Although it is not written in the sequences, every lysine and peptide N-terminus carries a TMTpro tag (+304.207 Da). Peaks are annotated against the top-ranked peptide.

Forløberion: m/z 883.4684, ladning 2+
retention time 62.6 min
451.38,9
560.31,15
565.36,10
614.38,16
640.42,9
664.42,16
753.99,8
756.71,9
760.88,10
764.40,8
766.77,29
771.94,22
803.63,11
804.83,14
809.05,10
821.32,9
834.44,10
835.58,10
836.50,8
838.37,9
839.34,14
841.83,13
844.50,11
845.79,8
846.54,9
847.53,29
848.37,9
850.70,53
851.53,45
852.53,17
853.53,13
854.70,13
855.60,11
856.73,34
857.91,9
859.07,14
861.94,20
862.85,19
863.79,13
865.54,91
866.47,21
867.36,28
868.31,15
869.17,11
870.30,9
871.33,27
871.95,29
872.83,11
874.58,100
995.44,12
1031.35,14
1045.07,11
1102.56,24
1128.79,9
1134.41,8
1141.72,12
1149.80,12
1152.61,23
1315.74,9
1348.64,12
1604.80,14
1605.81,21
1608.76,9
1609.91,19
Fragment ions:
451.38: y1
614.38: y2
664.42: b3
874.58: parent-H2O++
1102.56: y7
1152.61: b8
1315.74: b9
1348.64: y9
ID: LMDATNSDYK
How sure: 0.98
Molecular formula: C64[13C]14H126N14[15N]4O25S
Monoisotopic mass: 1764.9213 Da
Error: +0.5 ppm
Cleavages seen: 4 of 9
Species: Drosophila melanogaster
Order not shown by the fragments: M2-D3, A4-D8

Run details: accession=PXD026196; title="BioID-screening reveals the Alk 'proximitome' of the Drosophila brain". The analysed material came from Drosophila melanogaster. Streptavidin pull-down of biotinylated proteins from larval brains, on-bead LysC/trypsin digestion, TMTpro labelling, high-pH reversed-phase fractionation; nanoLC C18 on Orbitrap Fusion Lumos, data-dependent SPS-MS3 reporter quantitation. Cleaved with trypsin. MS/MS on Orbitrap Fusion Lumos, fragmentation by CID. Low-resolution MS/MS; allow 0.5 m/z on fragment masses.